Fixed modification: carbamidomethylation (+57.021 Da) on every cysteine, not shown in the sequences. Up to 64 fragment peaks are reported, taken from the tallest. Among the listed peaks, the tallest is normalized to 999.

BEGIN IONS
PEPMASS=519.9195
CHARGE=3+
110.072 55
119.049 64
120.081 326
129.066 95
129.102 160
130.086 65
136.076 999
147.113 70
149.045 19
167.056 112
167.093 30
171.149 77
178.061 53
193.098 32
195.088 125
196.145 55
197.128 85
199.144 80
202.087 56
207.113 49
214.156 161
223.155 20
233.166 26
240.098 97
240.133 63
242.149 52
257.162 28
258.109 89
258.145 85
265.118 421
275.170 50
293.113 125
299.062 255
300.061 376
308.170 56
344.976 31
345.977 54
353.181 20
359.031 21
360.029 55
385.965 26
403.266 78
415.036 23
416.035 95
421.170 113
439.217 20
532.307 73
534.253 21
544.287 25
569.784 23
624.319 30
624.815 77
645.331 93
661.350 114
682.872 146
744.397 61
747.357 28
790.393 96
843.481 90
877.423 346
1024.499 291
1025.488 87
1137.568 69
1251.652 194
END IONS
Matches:
1. YEQIFSEEEKQK [99%]
PTMs: none | Calculated monoisotopic mass: 1556.7359 Da | Precursor mass error: +0.5 ppm | Matched intensity: 59% | Bond coverage: 10 of 11 | Observed mass: 1556.737 Da
Assigned peaks:
m/z 147.113: y1
m/z 275.170: y2
m/z 403.266: y3
m/z 532.307: y4
m/z 661.350: y5
m/z 790.393: y6
m/z 877.423: y7
m/z 439.217: y7++
m/z 1024.499: y8
m/z 1137.568: y9
m/z 293.113: b2
m/z 421.170: b3
m/z 534.253: b4
m/z 129.102: y1-H2O
m/z 130.086: y1-NH3
m/z 257.162: y2-H2O
m/z 258.145: y2-NH3
m/z 624.319: y10-H2O++
m/z 624.815: y10-NH3++
m/z 265.118: a2
m/z 214.156: int(QI-CO)
m/z 240.098: int(EQ-H2O)
m/z 242.149: int(QI)
m/z 258.109: int(EQ)
m/z 120.081: Imm-F
m/z 136.076: Imm-Y

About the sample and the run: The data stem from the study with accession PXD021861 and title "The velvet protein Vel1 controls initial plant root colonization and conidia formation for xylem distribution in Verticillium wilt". Material from Verticillium dahliae JR2 was analysed. Sample details: strain: JR2; material: mycelium; medium: potato dextrose medium; time: 72 h growth; extract: GFP-Trap affinity pull-down. Proteolysis: trypsin. Instrument for these spectra: Q Exactive HF. Charge deconvolution was applied to those fragments whose charge was readable.